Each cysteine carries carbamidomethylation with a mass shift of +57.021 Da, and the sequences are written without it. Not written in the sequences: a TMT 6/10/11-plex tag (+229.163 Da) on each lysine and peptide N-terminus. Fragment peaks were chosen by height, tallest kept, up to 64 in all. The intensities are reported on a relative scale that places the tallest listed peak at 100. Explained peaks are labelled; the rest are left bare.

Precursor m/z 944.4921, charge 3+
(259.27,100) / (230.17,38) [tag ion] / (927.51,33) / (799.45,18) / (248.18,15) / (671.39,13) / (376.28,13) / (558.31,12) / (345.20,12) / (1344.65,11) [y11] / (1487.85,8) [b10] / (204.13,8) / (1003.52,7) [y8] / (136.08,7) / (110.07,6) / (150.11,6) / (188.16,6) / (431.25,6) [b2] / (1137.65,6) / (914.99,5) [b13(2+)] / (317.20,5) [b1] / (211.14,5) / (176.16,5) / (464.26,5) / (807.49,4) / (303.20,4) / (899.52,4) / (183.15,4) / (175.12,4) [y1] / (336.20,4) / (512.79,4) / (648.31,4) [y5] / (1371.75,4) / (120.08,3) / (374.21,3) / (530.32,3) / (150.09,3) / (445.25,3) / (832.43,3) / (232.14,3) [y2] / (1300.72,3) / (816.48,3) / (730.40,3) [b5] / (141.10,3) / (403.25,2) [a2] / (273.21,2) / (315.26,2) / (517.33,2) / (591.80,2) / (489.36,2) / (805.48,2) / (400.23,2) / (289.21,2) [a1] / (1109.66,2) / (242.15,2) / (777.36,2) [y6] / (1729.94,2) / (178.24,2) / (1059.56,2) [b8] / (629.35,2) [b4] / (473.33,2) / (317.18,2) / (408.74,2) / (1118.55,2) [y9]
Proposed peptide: SNPTTLSEAKPEDLIEWTEGR
Conf.: 90%
Next best: n/a
Elemental formula: C118[13C]8H201N29[15N]2O42
Calculated mass: 2830.4754 Da
Error: -7.4 ppm
Matched intensity: 23%
Protein match: NAD-dependent malic enzyme 3 (malS, O34389)
Position in protein: 422-442

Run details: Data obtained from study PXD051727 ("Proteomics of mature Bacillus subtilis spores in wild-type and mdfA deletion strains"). The sample comes from Bacillus subtilis PY79. Sample conditions: strain: PY79; material: mature spores; extract: high pH reversed-phase peptide fraction; fraction: 4. Proteins were proteolysed with trypsin. Spectra from Orbitrap Fusion.